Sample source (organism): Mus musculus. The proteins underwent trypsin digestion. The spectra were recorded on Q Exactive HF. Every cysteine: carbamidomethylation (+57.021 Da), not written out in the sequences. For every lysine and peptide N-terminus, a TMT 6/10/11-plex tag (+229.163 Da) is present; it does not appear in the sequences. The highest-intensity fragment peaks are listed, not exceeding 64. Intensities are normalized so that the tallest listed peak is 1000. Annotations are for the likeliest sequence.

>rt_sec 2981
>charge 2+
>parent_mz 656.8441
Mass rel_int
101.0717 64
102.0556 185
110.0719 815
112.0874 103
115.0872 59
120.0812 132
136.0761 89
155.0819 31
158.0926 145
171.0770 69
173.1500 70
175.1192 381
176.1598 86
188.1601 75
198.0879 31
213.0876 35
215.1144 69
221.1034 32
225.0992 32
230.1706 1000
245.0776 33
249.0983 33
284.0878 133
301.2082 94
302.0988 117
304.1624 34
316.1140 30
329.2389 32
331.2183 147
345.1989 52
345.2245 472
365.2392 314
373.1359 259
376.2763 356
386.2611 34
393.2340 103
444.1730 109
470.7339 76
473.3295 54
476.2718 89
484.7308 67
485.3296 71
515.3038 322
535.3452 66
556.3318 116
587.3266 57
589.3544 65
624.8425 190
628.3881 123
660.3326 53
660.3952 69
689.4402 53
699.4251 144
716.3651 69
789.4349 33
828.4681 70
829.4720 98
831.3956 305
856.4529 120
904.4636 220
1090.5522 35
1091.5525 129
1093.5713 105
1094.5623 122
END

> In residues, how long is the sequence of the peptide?
9 residues in total.

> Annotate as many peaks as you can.
y1 at 175.1192, y3 at 345.2245, y6 at 660.3326, b1 at 393.2340, y1-NH3 at 158.0926, y2-NH3 at 215.1144, y8-CH4SO at 856.4529, b2-CH4SO at 476.2718, b3-CH4SO at 589.3544, b4-CH4SO at 660.3952, b5-CH4SO at 789.4349, b6-CH4SO at 904.4636, a1 at 365.2392, precursor-CH4SO^2 at 624.8425, immonium E at 102.0556, immonium R-NH3 at 112.0874, immonium Y at 136.0761, tag ion at 230.1706

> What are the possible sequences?
YM[Oxidation]IAEDLGR
ID confidence: 0.98

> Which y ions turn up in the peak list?
y1, y3 and y6.